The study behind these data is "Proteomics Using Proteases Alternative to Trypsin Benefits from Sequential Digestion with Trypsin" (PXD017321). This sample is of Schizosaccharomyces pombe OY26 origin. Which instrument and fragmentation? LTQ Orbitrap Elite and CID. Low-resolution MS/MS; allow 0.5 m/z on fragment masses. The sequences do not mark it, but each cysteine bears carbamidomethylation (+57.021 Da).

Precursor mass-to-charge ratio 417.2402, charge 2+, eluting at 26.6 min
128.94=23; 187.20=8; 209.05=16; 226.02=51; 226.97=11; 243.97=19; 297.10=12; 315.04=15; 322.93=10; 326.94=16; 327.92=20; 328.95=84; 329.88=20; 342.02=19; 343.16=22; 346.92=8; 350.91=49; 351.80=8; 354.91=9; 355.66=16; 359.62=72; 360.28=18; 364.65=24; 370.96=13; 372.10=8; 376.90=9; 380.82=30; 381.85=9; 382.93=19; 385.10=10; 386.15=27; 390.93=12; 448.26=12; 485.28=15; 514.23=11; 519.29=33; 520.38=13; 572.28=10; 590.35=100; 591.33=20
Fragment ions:
  448.26 y4
  519.29 y5 +A
  590.35 y6 +A
  359.62 y7++ +K
  243.97 b2 +DK
  315.04 b3 +A
  386.15 b4 +A
  514.23 b5 +K
  572.28 y6-H2O
  226.02 b2-H2O
  297.10 b3-H2O
  520.38 y5 M+1
  591.33 y6 M+1
Hits:
#1 DKAAKTLS (confident)
PTMs: none
Calculated mass: 832.4654 Da
Error: +0.5 ppm
Share of listed intensity explained: 44%
Backbone bonds with an ion: 5 of 7
Taxon: Schizosaccharomyces pombe
Measured neutral mass: 832.466 Da
Stretches of unproven order: T6-S8